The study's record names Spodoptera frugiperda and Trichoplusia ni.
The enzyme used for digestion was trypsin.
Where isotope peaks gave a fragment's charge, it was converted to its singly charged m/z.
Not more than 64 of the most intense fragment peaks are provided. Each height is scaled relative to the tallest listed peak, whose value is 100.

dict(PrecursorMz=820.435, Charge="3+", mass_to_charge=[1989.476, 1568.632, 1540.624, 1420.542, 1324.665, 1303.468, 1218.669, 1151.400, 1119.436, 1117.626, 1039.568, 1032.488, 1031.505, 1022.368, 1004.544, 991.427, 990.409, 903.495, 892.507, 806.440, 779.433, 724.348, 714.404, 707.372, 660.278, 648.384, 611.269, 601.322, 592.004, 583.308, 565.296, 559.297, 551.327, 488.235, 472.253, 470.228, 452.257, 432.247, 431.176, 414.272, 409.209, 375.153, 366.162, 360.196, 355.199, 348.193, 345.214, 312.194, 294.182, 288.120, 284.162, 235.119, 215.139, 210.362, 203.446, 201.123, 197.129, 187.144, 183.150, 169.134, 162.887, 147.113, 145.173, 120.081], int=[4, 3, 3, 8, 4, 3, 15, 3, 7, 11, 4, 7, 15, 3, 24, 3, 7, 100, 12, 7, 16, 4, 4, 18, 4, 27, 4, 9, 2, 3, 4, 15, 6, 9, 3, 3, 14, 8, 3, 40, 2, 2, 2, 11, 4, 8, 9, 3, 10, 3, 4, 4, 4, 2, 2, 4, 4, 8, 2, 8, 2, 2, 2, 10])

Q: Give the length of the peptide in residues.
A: 23 residues in total.

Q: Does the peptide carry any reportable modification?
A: No reportable modification.

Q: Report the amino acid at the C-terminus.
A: The residue is lysine (K).

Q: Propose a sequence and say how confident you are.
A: LSTADILSDDPITLTPVFQSPTK, 99%

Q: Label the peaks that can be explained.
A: 120.081: immonium F, 147.113: y1+, 169.134: internal-PV-CO, 187.144: internal-IT-CO, 197.129: internal-PV, 201.123: b2+, 215.139: internal-IT, 284.162: b3-H2O+, 288.120: internal-TAD, 294.182: internal-PIT-H2O, 312.194: internal-PIT, 345.214: y3+, 355.199: b4-H2O+, 375.153: internal-STAD, 431.176: internal-LSDD, 432.247: y4+, 452.257: y8++, 470.228: b5-H2O+, 472.253: internal-PVFQ, 488.235: b5+, 583.308: b6-H2O+, 601.322: b6+, 707.372: y6+, 714.404: b7+, 806.440: y7+, 903.495: y8+, 1004.544: y9+, 1117.626: y10+, 1218.669: y11+, 1324.665: b13-H2O+

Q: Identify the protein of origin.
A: Rap guanine nucleotide exchange factor 2 (LOC113504713, A0A7E5WQJ6, Trichoplusia ni), residues 476 to 498.

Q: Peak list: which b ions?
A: b2, b5, b6 and b7.